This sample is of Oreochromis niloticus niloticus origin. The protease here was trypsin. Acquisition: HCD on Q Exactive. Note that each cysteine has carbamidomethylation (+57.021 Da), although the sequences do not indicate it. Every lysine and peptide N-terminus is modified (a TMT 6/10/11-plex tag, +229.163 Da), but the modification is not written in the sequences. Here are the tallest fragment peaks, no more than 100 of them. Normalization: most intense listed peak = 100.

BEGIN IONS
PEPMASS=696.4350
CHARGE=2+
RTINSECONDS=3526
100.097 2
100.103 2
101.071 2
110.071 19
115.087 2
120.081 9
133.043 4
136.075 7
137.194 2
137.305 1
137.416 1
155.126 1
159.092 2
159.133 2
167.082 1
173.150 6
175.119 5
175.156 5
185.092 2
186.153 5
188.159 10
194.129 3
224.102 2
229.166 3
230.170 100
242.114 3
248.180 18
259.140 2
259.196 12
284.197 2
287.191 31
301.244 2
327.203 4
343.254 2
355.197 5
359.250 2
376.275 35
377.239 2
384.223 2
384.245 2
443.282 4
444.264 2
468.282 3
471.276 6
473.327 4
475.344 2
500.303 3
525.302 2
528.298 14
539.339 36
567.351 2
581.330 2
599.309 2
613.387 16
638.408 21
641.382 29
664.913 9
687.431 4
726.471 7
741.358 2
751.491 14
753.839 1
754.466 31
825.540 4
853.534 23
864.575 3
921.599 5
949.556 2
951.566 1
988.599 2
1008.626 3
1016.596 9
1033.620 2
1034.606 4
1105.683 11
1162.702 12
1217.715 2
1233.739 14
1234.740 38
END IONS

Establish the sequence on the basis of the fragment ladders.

The neutral mass is 1390.855 Da for the 2+ precursor at m/z 696.4350.

Beginning at water plus a proton (19.018), read the y ions from the C-terminus:
y1 376.275: +357.257 = K(+229.16)
y2 539.339: +163.064 = Y
y3 638.408: +99.069 = V
y4 751.491: +113.083 = L/I
y5 864.575: +113.084 = L/I
y6 921.599: +57.024 = G
y7 1008.626: +87.027 = S
y8 1105.683: +97.057 = P
The last y ion falls 286.18 short of MH+, which corresponds to G with the terminal +229.16

For the b series, read from the N-terminus and start from a proton (1.007):
b1 287.191: +286.184 = G with the terminal +229.16
b2 384.245: +97.054 = P
b3 471.276: +87.031 = S
b4 528.298: +57.022 = G
b5 641.382: +113.084 = L/I
b6 754.466: +113.084 = L/I
b7 853.534: +99.068 = V
b8 1016.596: +163.062 = Y
What is left from the last b ion to MH+ less water: 357.26 = K(+229.16)

The matched sequence, GPSGLLVYK, has a theoretical mass of 1390.859 Da. These steps cannot tell L from I.

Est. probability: 99%
Identified fragments: 376.275 (y1), 539.339 (y2), 638.408 (y3), 751.491 (y4), 864.575 (y5), 921.599 (y6), 1008.626 (y7), 1105.683 (y8), 287.191 (b1), 384.245 (b2), 471.276 (b3), 528.298 (b4), 641.382 (b5), 754.466 (b6), 853.534 (b7), 1016.596 (b8), 359.250 (y1-NH3), 259.196 (a1), 443.282 (a3), 500.303 (a4), 613.387 (a5), 726.471 (a6), 825.540 (a7), 988.599 (a8), 687.431 (precursor-H2O^2), 167.082 (int(PS-H2O)), 185.092 (int(PS)), 224.102 (int(PSG-H2O)), 242.114 (int(PSG)), 284.197 (int(GLL)), 355.197 (int(PSGL)), 468.282 (int(PSGLL)), 567.351 (int(PSGLLV)), 136.075 (Imm-Y), 230.170 (intact tag)